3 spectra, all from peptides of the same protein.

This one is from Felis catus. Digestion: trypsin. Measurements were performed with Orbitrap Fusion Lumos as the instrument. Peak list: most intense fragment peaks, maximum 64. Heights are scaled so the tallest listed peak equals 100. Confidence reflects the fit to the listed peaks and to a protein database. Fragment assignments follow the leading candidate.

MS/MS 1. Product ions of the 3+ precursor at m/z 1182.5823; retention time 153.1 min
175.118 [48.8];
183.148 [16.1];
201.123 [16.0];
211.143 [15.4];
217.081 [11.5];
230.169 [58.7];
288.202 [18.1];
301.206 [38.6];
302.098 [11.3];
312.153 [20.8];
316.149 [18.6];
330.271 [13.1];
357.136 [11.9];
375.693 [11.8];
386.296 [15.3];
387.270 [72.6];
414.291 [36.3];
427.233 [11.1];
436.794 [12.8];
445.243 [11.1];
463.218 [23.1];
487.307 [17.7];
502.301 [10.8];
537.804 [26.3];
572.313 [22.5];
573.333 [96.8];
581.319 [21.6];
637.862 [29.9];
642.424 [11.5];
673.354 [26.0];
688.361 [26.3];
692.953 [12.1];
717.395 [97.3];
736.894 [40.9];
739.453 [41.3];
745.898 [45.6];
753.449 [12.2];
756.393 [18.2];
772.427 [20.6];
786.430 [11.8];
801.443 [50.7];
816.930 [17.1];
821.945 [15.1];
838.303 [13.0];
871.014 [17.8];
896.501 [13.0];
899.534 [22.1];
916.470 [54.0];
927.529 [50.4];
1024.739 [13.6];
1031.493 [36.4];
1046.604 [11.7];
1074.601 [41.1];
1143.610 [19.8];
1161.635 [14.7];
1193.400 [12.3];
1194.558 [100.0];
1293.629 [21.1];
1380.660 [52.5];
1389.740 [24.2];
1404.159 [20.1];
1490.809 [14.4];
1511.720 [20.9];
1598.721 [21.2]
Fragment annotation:
y1 +R: 175.118
y2 +L: 288.202
y3 +V: 387.270
y4 +D: 502.301
y5 +A: 573.333
y6 +D: 688.361
y7 +I: 801.443
y8 +D: 916.470
y9 +D: 1031.493
y10 +Y: 1194.558
y11 +V: 1293.629
y12 +S: 1380.660
y14 +SM: 1598.721
b4: 717.395
b6 +PI: 927.529
b7 +F: 1074.601
b7²⁺: 537.804
b8 +S: 1161.635
b8²⁺: 581.319
b9²⁺ +L: 637.862
b10 +D: 1389.740
b11²⁺ +T: 745.898
b8-H2O²⁺: 572.313
b11-H2O²⁺: 736.894
b12-H2O²⁺: 786.430
b13-H2O²⁺: 821.945
a6: 899.534
a7: 1046.604
int PI-CO: 183.148
int SL: 201.123
int PI: 211.143
int DT: 217.081
int DAD: 302.098
int SLD: 316.149
int PIFS: 445.243
int FSLD: 463.218
int EK(tmt): 487.307
int PIFSLD: 673.354
tag ion: 230.169
Best match: TEEK(tmt)PIFSLDTVASAESMSVYDDIDADVLR (prob. 0.99)

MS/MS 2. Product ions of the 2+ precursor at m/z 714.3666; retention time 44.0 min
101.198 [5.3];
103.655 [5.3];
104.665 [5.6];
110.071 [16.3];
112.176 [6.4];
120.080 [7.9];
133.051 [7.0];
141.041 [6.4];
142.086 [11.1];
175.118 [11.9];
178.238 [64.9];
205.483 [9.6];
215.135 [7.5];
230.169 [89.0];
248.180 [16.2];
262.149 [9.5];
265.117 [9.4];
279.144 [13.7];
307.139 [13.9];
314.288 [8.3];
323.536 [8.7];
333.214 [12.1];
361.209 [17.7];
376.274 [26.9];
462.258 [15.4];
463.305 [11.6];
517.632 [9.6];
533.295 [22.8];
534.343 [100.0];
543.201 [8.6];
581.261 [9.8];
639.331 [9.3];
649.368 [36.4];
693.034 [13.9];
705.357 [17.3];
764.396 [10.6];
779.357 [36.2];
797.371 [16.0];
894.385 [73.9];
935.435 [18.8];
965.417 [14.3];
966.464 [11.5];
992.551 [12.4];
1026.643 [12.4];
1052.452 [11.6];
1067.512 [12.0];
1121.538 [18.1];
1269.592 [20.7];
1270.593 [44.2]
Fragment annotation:
y1 +K(tmt): 376.274
y2 +S: 463.305
y3 +A: 534.343
y4 +N(deam): 649.368
y5 +D: 764.396
y7 +AM: 966.464
y8 +T: 1067.512
b1 +(tmt)-M: 361.209
b2 +T: 462.258
b3 +A: 533.295
b5 +MD: 779.357
b6 +N(deam): 894.385
b7 +A: 965.417
b8 +S: 1052.452
a1: 333.214
precursor-H2O²⁺: 705.357
tag ion: 230.169
Best match: (tmt)-MTAMDN(deam)ASK(tmt) (prob. 0.99)

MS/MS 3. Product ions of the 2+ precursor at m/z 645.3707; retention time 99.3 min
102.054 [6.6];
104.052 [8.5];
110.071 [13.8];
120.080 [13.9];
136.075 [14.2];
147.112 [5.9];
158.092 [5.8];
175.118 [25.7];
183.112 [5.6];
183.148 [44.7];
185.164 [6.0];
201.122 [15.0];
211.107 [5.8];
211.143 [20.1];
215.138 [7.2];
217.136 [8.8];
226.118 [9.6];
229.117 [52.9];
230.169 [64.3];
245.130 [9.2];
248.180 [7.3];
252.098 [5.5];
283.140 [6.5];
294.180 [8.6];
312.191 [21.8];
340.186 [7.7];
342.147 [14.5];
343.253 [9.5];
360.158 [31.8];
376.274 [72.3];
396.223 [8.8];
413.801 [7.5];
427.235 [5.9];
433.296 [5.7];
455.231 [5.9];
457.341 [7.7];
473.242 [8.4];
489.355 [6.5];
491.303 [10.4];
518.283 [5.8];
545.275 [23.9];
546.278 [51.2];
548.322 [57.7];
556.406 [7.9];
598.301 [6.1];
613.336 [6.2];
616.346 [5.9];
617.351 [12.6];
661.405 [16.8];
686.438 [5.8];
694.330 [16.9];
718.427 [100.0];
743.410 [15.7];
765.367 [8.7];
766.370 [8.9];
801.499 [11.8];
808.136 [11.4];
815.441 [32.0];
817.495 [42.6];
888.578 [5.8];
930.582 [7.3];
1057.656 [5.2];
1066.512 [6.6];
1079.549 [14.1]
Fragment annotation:
y1 +K(tmt): 376.274
y2 +D: 491.303
y3 +G: 548.322
y4 +I: 661.405
y5 +G: 718.427
y6 +V: 817.495
y7 +L: 930.582
b2 +EV: 229.117
b3 +M: 360.158
b4 +L: 473.242
b2-H2O: 211.107
b3-H2O: 342.147
b4-H2O: 455.231
a1: 102.054
a2: 201.122
int ML-CO: 217.136
int ML: 245.130
immonium M: 104.052
tag ion: 230.169
Best match: EVMLVGIGDK(tmt) (prob. 0.99)

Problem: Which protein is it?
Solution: ATP synthase subunit gamma (ATP5F1C, A0ABI7YGW2).

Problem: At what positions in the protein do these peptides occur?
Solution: EVMLVGIGDK (127-136), TEEKPIFSLDTVASAESMSVYDDIDADVLR (198-227), MTAMDNASK (254-262).

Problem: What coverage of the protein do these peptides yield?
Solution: 16% of the protein: 49 of 298 residues.